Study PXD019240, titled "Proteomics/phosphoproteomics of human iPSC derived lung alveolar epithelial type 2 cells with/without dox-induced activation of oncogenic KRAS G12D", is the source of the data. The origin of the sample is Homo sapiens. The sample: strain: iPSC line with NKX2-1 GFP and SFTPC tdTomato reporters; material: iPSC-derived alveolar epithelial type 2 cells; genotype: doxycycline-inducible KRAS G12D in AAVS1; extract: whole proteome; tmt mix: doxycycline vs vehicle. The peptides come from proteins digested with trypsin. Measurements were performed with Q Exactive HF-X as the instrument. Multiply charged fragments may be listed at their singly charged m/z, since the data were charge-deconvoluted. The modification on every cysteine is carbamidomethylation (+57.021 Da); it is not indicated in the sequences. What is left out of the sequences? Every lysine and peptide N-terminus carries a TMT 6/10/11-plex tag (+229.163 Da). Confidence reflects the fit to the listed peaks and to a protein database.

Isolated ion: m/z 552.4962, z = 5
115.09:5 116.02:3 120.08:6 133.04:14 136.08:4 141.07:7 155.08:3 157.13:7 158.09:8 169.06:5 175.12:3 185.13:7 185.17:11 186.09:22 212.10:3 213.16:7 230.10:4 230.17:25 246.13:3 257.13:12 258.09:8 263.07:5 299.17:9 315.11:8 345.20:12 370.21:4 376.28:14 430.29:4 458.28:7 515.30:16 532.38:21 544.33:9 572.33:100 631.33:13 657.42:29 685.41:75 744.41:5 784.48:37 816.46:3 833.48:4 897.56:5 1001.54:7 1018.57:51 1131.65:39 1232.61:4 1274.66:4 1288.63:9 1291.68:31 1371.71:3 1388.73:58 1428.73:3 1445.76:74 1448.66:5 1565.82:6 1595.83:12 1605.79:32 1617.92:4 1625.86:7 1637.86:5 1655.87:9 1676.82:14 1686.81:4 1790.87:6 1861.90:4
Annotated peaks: 133.04 [immonium C(cam)], 155.08 [int. GP], 157.13 [int. LA-CO], 158.09 [int. AN-CO], 185.13 [int. LA], 185.17 [int. IV-CO], 186.09 [int. AN], 213.16 [int. IV], 230.10 [int. PC-CO], 230.17 [cleaved tag], 257.13 [int. ANA], 258.09 [int. PC], 299.17 [int. LAN], 315.11 [int. CGP], 345.20 [b1], 370.21 [int. LANA], 376.28 [y1], 430.29 [a2], 458.28 [b2], 515.30 [b3], 532.38 [y2], 544.33 [a4], 572.33 [b4], 657.42 [a5], 685.41 [b5], 784.48 [b6], 816.46 [y4-NH3], 833.48 [y4], 897.56 [b7], 1001.54 [y6-NH3], 1018.57 [y6], 1131.65 [y7], 1274.66 [y8-NH3], 1291.68 [y8], 1371.71 [y9-NH3], 1388.73 [y9], 1428.73 [y10-NH3], 1445.76 [y10], 1605.79 [y11], 1676.82 [y12], 1790.87 [y13], 1861.90 [y14]
Putative peptide: DLGGIVLANACGPCIGQWDRK [0.99]
Modifications: only the fixed ones
Molecular formula: C114[13C]8H198N32[15N]2O34S2
Calculated monoisotopic mass: 2757.4460 Da
Protein match: Aconitate hydratase, mitochondrial (ACO2, Q99798)
Taxon: Homo sapiens
Precursor neutral mass: 2757.445 Da